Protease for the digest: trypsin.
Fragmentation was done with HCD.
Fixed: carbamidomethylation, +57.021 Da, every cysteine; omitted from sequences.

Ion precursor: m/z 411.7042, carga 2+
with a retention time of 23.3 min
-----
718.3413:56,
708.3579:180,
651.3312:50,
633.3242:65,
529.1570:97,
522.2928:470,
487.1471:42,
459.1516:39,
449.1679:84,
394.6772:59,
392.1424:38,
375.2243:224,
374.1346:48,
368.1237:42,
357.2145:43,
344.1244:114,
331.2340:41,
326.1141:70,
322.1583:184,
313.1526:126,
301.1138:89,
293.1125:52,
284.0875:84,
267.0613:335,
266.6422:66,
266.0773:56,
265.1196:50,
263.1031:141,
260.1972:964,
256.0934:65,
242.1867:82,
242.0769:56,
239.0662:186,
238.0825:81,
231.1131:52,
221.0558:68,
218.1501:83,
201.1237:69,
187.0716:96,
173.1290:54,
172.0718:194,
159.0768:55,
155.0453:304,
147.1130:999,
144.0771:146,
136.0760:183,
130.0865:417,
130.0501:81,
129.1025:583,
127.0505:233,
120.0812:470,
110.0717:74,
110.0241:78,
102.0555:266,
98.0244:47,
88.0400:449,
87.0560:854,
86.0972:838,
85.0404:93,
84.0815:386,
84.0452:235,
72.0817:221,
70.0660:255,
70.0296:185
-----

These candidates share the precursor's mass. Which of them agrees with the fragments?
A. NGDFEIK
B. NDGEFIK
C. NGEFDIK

C
Totals of matched b and y ions: 5 for A, 3 for B and 8 for C.

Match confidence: near certain
Fragment ions: immonium E-H2O (84.0452) | immonium K-NH3 (84.0815) | immonium L/I (86.0972) | a(1) (87.0560) | immonium D (88.0400) | immonium E (102.0555) | immonium F (120.0812) | y(1)-H2O (129.1025) | y(1)-NH3 (130.0865) | a(2) (144.0771) | y(1) (147.1130) | b(2)-NH3 (155.0453) | internal GE-CO (159.0768) | b(2) (172.0718) | internal GE (187.0716) | y(2)-H2O (242.1867) | y(2) (260.1972) | internal FD (263.1031) | b(3)-NH3 (284.0875) | b(3) (301.1138) | y(3)-H2O (357.2145) | internal EFD-H2O (374.1346) | y(3) (375.2243) | internal EFD (392.1424) | internal GEFD (449.1679) | y(4) (522.2928) | y(5)-H2O (633.3242) | y(5) (651.3312) | y(6) (708.3579)